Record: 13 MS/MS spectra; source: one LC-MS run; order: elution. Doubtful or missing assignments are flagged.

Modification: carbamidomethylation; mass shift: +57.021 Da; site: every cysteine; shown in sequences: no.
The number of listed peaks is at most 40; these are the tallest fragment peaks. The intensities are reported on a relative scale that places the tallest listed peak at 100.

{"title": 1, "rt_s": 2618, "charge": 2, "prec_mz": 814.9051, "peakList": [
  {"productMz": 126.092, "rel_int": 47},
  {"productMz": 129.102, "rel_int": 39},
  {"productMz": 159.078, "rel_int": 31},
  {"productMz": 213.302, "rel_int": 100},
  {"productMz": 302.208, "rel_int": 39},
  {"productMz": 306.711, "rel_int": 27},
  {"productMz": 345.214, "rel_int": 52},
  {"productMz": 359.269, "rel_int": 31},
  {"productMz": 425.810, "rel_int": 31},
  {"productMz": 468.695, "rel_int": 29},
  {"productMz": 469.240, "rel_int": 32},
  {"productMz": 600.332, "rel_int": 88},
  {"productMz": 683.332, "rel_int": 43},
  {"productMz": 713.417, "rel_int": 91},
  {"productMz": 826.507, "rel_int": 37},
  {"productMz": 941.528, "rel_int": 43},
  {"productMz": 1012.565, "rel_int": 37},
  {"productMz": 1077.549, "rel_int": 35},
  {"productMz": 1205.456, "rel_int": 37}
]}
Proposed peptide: SAEEEAADLPTK(ac)PTK (confidence 90%)
Molecular formula: C69H113N17O28
Explained intensity: 43%
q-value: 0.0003
Source protein: PEST proteolytic signal-containing nuclear protein (PCNP, Q8WW12)
Location: 53-67
Interpreted peaks: 713.417 y6 | 345.214 y3 | 126.092 immonium K(ac)-NH3 | 941.528 y8 | 129.102 y1-H2O | 826.507 y7 | 1012.565 y9 | 159.078 b2

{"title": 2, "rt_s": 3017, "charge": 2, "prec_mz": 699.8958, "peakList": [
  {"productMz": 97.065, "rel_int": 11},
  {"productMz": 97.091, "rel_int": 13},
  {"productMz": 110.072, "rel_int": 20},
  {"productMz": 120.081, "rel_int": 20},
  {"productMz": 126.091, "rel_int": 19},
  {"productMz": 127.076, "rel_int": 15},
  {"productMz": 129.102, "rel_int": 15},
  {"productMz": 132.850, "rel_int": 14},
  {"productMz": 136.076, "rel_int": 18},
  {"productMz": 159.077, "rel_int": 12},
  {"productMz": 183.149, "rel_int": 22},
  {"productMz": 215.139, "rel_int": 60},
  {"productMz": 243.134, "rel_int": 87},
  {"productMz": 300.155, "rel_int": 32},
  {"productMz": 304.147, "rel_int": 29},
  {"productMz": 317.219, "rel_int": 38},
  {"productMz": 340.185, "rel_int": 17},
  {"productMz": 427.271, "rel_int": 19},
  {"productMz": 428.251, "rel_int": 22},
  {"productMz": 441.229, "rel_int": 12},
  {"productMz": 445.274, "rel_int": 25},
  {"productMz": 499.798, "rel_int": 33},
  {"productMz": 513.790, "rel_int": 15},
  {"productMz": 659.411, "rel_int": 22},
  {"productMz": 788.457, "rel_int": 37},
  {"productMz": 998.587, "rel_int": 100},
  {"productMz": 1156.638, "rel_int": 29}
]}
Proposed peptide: IEGTPLETIQK(ac)K (confidence 98%)
Molecular formula: C62H107N15O21
Explained intensity: 69%
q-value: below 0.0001
Source protein: NADH dehydrogenase [ubiquinone] 1 beta subcomplex subunit 3 (NDUFB3, O43676)
Location: 24-35
Interpreted peaks: 998.587 y8 | 243.134 b2 | 215.139 a2 | 317.219 y2 | 788.457 y6 | 499.798 y8(2+) | 300.155 b3 | 445.274 y3 | 659.411 y5 | 428.251 y3-NH3 | 126.091 immonium K(ac)-NH3 | 340.185 internal PLE | 129.102 y1-H2O | 159.077 internal GT

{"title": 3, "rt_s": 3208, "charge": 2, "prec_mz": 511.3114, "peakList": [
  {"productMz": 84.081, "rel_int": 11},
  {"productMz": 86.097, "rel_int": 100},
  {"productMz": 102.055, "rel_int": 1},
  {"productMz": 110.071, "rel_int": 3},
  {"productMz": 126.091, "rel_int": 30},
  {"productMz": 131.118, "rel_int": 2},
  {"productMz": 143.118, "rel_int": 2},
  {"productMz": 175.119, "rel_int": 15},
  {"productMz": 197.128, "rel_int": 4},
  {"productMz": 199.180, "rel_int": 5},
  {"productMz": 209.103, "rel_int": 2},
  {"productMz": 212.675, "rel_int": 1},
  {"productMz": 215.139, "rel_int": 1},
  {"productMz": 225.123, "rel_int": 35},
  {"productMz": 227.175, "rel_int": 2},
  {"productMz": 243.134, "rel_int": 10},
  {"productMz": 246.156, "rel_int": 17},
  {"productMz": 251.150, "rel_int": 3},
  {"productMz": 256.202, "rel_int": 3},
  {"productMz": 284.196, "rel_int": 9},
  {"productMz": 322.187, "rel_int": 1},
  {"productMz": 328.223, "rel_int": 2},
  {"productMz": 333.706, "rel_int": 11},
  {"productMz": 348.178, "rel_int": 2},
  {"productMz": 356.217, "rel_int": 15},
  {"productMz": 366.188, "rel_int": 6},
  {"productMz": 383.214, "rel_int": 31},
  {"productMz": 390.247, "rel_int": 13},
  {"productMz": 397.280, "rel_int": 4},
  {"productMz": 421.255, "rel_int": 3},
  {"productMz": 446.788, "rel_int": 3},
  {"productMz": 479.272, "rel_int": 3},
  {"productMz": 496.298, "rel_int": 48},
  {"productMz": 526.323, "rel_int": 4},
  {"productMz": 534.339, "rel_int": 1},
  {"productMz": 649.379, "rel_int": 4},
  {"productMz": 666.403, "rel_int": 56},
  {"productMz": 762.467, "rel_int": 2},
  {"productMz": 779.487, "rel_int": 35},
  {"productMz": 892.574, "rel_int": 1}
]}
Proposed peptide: (ac)-SILK(ac)IHAR (confidence 99%)
Molecular formula: C46H80N14O12
Explained intensity: 96%
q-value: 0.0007
Source protein: Alpha-enolase (ENO1, P06733)
Location: 2-9
Interpreted peaks: 86.097 immonium L/I | 666.403 y5 | 496.298 y4 | 779.487 y6 | 225.123 b2-H2O | 383.214 y3 | 126.091 immonium K(ac)-NH3 | 246.156 y2 | 175.119 y1 | 356.217 b3 | 390.247 y6(2+) | 333.706 y5(2+) | 243.134 b2 | 284.196 internal LK(ac) | 366.188 y3-NH3 | 199.180 internal IL-CO | 526.323 b4 | 649.379 y5-NH3 | 397.280 internal ILK(ac) | 251.150 internal IH | 256.202 internal LK(ac)-CO | 110.071 immonium H | 479.272 y4-NH3 | 446.788 y7(2+) | 421.255 internal K(ac)IH | 209.103 internal HA | 762.467 y6-NH3 | 227.175 internal IL | 328.223 a3 | 143.118 immonium K(ac) | 892.574 y7 | 215.139 a2 | 102.055 a1 | 534.339 internal LK(ac)IH | 322.187 internal IHA

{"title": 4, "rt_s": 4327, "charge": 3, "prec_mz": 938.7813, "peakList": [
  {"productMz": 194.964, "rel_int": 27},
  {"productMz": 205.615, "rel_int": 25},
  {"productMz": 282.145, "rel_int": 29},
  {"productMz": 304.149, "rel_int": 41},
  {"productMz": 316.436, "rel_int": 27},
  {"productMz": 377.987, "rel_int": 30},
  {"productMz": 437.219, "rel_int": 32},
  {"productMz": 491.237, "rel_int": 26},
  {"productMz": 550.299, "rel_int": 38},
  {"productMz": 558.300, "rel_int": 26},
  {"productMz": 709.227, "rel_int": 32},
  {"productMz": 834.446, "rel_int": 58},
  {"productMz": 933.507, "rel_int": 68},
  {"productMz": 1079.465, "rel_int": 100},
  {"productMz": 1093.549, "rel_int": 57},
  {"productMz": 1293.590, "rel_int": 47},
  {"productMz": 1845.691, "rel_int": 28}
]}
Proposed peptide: IDAHLNK(ac)VCPTTETIYNDEFYTK (confidence 90%)
Molecular formula: C125H188N30O42S
Explained intensity: 66%
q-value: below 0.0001
Source protein: Ubiquitin-like modifier-activating enzyme 6 (UBA6, A0AVT1)
Location: 538-560
Interpreted peaks: 1079.465 y8 | 933.507 b8 | 834.446 b7 | 1093.549 b9 | 1293.590 y10 | 550.299 b5 | 437.219 b4 | 282.145 b3-H2O | 558.300 y4

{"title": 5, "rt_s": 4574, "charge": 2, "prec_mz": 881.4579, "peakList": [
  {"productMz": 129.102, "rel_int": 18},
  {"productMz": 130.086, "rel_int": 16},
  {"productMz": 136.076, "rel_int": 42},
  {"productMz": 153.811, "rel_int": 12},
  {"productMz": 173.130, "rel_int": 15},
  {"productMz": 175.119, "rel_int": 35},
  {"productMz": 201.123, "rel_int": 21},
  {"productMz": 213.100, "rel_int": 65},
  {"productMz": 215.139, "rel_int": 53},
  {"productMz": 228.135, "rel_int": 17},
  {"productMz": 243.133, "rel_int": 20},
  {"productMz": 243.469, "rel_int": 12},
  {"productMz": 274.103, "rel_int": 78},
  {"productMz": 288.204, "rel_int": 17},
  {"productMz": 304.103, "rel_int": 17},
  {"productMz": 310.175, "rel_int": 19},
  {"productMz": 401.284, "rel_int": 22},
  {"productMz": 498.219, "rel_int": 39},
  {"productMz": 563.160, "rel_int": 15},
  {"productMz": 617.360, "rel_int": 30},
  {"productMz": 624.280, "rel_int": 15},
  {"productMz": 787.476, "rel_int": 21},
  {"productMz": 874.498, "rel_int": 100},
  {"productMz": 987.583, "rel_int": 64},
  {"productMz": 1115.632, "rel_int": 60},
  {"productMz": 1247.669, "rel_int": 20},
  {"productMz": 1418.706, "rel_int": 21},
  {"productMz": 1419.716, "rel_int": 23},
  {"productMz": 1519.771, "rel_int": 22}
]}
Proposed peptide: ELTGDMQLSK(ac)SEILR (confidence 99%)
Molecular formula: C74H128N20O27S
Explained intensity: 70%
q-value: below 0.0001
Source protein: Activating signal cointegrator 1 complex subunit 3 (ASCC3, Q8N3C0)
Location: 563-577
Interpreted peaks: 874.498 y7 | 274.103 internal TGD | 987.583 y8 | 1115.632 y9 | 215.139 a2 | 498.219 b5-H2O | 175.119 y1 | 617.360 y5 | 1419.716 y12 isotope | 1519.771 y13 | 401.284 y3 | 1418.706 y12 | 787.476 y6 | 201.123 internal LS | 243.133 b2 | 288.204 y2 | 173.130 internal LS-CO

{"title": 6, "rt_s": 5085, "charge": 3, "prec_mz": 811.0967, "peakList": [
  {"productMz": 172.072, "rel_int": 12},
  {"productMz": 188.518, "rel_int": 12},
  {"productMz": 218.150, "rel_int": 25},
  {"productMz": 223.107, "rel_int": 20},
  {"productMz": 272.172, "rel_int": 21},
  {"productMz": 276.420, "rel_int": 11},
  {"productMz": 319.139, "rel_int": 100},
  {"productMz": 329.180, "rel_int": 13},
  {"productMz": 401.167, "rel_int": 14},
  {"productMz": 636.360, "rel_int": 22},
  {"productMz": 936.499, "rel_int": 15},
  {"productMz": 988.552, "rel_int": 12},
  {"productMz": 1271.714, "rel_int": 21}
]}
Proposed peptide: NGFIQSLK(ac)DDPSVSKEILAEAK (confidence 90%)
Molecular formula: C107H175N27O37
Explained intensity: 79%
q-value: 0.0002
Source protein: Immunoglobulin G-binding protein A (spa, P38507)
Location: 297-318
Interpreted peaks: 319.139 b3 | 218.150 y2 | 636.360 y12(2+) | 1271.714 y12 | 936.499 y17(2+) | 401.167 internal K(ac)DD | 329.180 y3-H2O | 988.552 y9 | 172.072 b2

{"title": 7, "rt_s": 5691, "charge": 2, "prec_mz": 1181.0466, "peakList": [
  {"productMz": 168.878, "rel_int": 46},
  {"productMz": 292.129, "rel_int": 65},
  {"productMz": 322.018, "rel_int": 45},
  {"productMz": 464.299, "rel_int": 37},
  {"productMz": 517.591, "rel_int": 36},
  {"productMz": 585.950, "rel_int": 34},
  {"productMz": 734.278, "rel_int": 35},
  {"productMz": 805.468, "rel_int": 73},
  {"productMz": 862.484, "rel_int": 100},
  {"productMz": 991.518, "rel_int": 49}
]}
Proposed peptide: LATGSDDNCAAFFEGPPFK(ac)FK (confidence 50%); or LATGSDDNCAAFFEGPPFKFK(ac) (confidence 10%); or other (confidence 40%)
The peaks do not settle the modification site.
Interpreted peaks for the leading candidate: 862.484 y7 | 805.468 y6 | 991.518 y8

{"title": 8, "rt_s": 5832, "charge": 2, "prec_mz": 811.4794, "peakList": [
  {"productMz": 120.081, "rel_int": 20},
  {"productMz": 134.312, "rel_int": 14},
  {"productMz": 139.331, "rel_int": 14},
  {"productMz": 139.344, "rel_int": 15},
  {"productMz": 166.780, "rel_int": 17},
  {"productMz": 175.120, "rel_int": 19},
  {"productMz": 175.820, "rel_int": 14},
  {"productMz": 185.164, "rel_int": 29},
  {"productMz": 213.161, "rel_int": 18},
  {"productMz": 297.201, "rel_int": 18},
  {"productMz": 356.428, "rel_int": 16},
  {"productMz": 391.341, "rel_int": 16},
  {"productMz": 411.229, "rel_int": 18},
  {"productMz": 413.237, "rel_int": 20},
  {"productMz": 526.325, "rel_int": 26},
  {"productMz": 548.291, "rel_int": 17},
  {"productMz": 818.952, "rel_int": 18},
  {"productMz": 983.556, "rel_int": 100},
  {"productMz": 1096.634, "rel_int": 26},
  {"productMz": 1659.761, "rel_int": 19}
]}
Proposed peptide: VLEALLPLK(ac)GLEER (confidence 90%)
Molecular formula: C74H128N18O22
Explained intensity: 52%
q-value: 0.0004
Source protein: Fatty acid synthase (FASN, P49327)
Location: 2383-2396
Interpreted peaks: 983.556 y8 | 185.164 a2 | 526.325 b5 | 1096.634 y9 | 413.237 b4 | 175.120 y1 | 213.161 b2

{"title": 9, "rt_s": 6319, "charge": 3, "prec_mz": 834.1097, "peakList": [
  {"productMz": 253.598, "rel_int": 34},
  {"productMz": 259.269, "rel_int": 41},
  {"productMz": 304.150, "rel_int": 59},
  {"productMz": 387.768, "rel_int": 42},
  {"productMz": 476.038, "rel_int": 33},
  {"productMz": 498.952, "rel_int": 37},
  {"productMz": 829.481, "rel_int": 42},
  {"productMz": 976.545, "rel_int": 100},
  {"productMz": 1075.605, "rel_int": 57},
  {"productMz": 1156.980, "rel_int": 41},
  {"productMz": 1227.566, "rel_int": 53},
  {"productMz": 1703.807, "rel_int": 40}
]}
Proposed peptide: GMSLNLEPDNVGVVVFGNDK(ac)LIK (confidence 50%); or GMSLNLEPDNVGVVVFGNDKLIK(ac) (confidence 10%); or other (confidence 40%)
The peaks do not settle the modification site.
Interpreted peaks for the leading candidate: 976.545 y8 | 1075.605 y9 | 1227.566 b12 | 829.481 y7

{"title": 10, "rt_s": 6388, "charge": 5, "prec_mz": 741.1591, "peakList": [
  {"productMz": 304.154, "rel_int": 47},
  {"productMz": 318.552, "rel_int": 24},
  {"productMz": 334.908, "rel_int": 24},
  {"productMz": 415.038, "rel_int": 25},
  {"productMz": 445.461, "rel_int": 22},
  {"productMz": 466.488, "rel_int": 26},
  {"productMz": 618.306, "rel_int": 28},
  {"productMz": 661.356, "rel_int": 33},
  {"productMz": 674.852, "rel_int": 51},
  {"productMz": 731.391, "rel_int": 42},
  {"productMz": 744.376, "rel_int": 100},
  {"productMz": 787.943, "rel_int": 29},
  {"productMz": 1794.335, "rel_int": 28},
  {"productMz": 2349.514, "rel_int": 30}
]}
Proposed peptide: KTDKDYLGQWLLIYFGFTHCPDVCPEELEK (confidence 60%); or other (confidence 40%)
Interpreted peaks: 744.376 y6 | 674.852 b11(2+) | 731.391 b12(2+) | 787.943 b13(2+) | 618.306 b10(2+)

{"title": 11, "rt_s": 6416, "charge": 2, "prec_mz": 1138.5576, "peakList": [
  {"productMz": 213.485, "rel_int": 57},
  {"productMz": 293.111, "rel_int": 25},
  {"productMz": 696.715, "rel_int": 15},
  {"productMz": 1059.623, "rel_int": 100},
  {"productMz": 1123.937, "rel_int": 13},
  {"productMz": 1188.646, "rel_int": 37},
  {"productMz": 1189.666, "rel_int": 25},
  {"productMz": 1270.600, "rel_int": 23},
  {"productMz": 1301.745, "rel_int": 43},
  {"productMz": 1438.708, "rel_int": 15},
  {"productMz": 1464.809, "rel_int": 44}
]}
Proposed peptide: YEEENFYLEPYLK(ac)EVIR (confidence 90%)
Molecular formula: C107H154N22O33
Explained intensity: 63%
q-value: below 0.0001
Source protein: Cytochrome b-c1 complex subunit 7 (UQCRB, P14927)
Location: 84-100
Interpreted peaks: 1059.623 y8 | 1464.809 y11 | 1301.745 y10 | 1188.646 y9 | 293.111 b2

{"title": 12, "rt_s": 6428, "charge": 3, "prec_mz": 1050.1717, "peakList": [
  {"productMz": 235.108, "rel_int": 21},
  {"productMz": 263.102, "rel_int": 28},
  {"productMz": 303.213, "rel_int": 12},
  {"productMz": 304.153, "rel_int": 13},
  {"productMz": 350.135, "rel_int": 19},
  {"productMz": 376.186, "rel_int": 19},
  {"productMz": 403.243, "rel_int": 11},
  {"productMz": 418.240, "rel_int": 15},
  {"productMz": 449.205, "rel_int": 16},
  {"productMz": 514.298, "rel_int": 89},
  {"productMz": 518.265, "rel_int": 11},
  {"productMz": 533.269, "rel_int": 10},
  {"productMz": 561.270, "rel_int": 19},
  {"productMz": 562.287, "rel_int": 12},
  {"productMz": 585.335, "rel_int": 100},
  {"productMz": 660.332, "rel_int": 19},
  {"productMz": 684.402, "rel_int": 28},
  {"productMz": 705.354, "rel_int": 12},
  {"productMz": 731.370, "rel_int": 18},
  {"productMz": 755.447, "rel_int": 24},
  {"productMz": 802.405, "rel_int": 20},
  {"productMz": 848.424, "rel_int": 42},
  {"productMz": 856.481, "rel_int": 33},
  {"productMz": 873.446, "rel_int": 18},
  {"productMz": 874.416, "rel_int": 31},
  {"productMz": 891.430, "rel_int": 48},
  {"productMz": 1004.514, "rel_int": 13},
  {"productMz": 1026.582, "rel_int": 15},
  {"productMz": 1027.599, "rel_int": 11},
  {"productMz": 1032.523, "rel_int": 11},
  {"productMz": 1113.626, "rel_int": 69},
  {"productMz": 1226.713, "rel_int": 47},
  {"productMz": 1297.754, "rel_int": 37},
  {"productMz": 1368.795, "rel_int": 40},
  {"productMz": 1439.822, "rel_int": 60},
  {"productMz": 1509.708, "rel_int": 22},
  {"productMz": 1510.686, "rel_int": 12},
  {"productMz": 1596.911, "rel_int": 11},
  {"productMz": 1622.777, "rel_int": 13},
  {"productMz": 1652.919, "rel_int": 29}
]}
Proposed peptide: SESTFK(ac)NTEISFILGQEFDEVTADDRK (confidence 55%); or other (confidence 45%)
Interpreted peaks: 1509.708 y13 | 418.240 y3 | 1622.777 y14 | 303.213 y2 | 705.354 y6 | 533.269 y4

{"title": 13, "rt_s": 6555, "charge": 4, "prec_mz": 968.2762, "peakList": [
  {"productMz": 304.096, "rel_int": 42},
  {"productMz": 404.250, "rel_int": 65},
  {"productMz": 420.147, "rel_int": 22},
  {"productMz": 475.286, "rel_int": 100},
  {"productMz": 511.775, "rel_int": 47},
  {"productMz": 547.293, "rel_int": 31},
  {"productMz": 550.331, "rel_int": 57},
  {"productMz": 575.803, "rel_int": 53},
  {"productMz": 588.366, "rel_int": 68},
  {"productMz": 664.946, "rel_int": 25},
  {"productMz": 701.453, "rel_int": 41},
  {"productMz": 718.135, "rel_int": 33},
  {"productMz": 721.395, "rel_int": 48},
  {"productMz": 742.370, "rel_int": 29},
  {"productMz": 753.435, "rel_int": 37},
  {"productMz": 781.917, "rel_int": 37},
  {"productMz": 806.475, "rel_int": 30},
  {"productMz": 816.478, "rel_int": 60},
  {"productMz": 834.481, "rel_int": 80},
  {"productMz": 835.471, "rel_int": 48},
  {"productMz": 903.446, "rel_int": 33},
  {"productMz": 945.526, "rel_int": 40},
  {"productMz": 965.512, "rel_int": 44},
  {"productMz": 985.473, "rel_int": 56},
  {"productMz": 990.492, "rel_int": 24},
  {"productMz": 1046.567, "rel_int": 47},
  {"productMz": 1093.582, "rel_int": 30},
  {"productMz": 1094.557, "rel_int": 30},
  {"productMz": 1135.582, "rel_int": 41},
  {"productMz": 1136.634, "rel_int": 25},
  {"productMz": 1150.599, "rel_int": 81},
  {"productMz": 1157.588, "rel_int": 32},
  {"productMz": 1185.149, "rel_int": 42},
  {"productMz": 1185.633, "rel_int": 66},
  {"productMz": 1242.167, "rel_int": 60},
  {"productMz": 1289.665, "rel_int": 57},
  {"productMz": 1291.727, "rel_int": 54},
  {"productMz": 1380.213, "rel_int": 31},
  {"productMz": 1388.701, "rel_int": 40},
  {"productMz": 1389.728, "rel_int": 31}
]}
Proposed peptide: HVTVIGGGLMGAGIAQVAAATGHTVVLVDQTEDILAK(ac)SK (confidence 90%)
Molecular formula: C169H285N47O54S
Explained intensity: 59%
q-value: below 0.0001
Source protein: Hydroxyacyl-coenzyme A dehydrogenase, mitochondrial (HADH, Q16836)
Location: 29-67
Interpreted peaks: 475.286 y4 | 1150.599 b13 | 834.481 b9 | 588.366 y5 | 404.250 y3 | 816.478 y7 | 1289.665 y11 | 550.331 b5 | 575.803 b13(2+) | 721.395 b8 | 511.775 b11(2+) | 1046.567 y9 | 965.512 b10 | 1185.149 b26(2+) | 701.453 y6 | 945.526 y8 | 1388.701 y12 | 1157.588 y10-NH3 | 547.293 b12(2+) | 1093.582 b12

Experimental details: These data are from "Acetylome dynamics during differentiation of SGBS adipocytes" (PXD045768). Material from Homo sapiens was analysed. Digestion was done with trypsin. Acquisition was done on Q Exactive HF.